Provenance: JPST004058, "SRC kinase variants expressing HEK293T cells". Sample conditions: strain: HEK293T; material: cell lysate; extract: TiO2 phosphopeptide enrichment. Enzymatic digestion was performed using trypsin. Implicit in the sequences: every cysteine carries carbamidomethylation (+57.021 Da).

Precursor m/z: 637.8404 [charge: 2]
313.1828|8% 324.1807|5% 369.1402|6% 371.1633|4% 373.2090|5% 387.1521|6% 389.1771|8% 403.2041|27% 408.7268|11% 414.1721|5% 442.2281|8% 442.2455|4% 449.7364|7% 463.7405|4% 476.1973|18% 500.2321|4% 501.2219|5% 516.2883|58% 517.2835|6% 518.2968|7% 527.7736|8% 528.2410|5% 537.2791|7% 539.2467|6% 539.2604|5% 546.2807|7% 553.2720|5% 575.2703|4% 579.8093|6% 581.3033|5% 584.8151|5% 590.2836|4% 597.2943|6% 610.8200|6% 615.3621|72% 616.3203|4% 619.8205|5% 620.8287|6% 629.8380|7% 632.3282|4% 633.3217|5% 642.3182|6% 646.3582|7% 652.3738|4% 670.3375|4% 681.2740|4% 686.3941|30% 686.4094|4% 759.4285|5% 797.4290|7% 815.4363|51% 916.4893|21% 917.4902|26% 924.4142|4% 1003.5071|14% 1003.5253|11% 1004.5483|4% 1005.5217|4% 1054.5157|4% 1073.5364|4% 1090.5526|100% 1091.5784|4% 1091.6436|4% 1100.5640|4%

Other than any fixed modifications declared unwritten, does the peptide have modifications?
No reportable modification.

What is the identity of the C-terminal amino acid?
Arginine, symbol R.

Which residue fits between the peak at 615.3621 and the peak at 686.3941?
Peak-to-peak difference 71.0320; matches alanine (A), residue mass 71.0371.

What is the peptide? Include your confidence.
AISSTEAVLNNR 0.99

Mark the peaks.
{"y(3)": 403.2041, "y(4)": 516.2883, "y(5)": 615.3621, "y(6)": 686.3941, "y(7)": 815.4363, "y(8)": 916.4893, "y(9)": 1003.5253, "y(10)": 1090.5526, "b(11)": 1100.5640, "y(7)-H2O": 797.4290, "y(8)-H2O++": 449.7364, "y(10)-NH3": 1073.5364, "b(5)-H2O": 442.2281, "b(7)-H2O": 642.3182}

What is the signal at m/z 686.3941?
The peak at m/z 686.3941 is the ion y(6), which here means the last 6 residues (AVLNNR), charge 1+.

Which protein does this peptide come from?
RNA-binding protein 26 (RBM26, Q5T8P6), residues 586 to 597; it is shared, with other genes numbering 1.